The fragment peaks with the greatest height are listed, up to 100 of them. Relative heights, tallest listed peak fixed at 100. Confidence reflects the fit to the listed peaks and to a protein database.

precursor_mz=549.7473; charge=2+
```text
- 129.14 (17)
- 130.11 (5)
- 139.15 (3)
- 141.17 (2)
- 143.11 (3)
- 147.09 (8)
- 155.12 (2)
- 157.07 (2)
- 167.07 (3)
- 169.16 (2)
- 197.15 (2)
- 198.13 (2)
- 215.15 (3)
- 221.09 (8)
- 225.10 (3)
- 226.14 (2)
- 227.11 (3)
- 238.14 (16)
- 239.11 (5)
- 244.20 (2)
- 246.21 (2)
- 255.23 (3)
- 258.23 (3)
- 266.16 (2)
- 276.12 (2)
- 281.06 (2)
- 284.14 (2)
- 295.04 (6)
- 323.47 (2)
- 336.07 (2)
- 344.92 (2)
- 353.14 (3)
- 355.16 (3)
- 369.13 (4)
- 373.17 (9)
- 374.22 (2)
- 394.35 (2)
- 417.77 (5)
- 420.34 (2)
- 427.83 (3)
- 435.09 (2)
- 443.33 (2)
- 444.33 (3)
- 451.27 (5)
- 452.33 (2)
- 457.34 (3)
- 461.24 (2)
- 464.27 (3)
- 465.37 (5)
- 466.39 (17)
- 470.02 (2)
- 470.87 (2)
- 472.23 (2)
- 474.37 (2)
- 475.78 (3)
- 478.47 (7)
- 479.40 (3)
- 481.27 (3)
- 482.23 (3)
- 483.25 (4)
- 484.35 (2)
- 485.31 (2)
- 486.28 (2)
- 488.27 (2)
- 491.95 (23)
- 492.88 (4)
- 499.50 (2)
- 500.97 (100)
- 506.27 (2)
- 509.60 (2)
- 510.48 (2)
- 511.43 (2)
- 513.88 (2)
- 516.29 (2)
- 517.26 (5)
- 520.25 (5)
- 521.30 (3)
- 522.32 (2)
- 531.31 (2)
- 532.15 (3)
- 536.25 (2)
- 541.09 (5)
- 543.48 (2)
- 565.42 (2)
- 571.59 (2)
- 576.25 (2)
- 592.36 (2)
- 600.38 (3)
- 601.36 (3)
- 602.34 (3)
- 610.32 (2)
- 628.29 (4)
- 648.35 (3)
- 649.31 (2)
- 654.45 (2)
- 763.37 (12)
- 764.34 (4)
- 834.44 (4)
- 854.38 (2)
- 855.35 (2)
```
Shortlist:
1. S[Phospho]PADKFPEK (confident, 99%)
Formula: C46H72N11O18P
Error: +0.6 ppm
Share of listed intensity explained: 47%
From protein: Neurofilament heavy polypeptide (NEFH, P12036)
Protein positions: 776-784
Organism: Homo sapiens
Neutral mass: 1097.480 Da
Fragment ions:
| m/z | ion |
|---|---|
| 129.14 | y1-H2O |
| 147.09 | y1 |
| 167.07 | b2-H3PO4 |
| 238.14 | b3-H3PO4 |
| 276.12 | y2 |
| 336.07 | b3 |
| 353.14 | b4-H3PO4 |
| 373.17 | y3 |
| 374.22 | y3 isotope |
| 466.39 | y8++ |
| 481.27 | b5-H3PO4 |
| 500.97 | precursor-H3PO4++ |
| 520.25 | y4 |
| 628.29 | b6-H3PO4 |
| 648.35 | y5 |
| 763.37 | y6 |
| 764.34 | y6 isotope |
| 834.44 | y7 |
| 854.38 | b8-H3PO4 |

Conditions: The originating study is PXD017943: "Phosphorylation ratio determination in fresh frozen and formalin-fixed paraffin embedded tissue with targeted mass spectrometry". The biological source of the sample is Homo sapiens. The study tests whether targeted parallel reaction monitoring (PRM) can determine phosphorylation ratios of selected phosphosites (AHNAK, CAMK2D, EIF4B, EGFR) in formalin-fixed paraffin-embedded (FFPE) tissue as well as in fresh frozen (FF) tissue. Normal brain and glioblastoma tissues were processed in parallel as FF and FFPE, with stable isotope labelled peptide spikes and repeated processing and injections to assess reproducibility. Recorded for this sample: material: fresh frozen brain tissue; clinical group: normal brain. The instrument in this experiment was Orbitrap Fusion Lumos. The fragment scans are low resolution (about ±0.5 m/z).